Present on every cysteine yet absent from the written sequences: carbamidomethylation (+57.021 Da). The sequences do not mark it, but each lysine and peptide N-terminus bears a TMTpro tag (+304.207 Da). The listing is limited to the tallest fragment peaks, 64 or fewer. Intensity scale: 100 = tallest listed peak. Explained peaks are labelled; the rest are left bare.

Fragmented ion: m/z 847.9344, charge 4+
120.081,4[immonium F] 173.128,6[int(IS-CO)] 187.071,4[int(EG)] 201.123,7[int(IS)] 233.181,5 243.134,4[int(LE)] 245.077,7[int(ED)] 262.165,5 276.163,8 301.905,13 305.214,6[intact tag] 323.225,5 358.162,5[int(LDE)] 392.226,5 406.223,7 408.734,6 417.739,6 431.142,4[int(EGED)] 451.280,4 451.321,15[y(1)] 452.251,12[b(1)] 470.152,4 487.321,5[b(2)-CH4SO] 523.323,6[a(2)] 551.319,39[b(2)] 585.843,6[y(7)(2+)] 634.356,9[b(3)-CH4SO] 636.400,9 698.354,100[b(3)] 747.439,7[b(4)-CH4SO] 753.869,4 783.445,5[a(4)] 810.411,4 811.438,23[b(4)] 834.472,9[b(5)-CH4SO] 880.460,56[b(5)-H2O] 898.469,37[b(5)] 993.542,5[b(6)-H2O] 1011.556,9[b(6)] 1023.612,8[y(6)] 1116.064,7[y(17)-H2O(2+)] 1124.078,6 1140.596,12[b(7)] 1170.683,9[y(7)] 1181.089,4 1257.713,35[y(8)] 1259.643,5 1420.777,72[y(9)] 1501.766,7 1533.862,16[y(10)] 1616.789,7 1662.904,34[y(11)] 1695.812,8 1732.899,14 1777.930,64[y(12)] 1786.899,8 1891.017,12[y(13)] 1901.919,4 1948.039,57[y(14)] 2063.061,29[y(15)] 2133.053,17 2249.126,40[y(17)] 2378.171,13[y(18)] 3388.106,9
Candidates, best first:
- M(ox)VM(ox)ISLEGEDGLDEIYSFSESLRK	99%
Modified residues: oxidation on M1 and oxidation on M3
Calculated monoisotopic mass: 3387.7075 Da
Precursor error: +0.3 ppm
Cleavages seen: 18 of 23
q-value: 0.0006
Order not shown by the fragments: G8-E9, S19-R23

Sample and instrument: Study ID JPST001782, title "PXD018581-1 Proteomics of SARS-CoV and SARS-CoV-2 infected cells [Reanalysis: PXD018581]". Samples were multiplexed with TMT labelling, so each run holds several conditions. Conditions of this sample: organism: Homo sapiens; strain: H1299; material: cells. Protease: trypsin. Instrument | Q Exactive HF-X.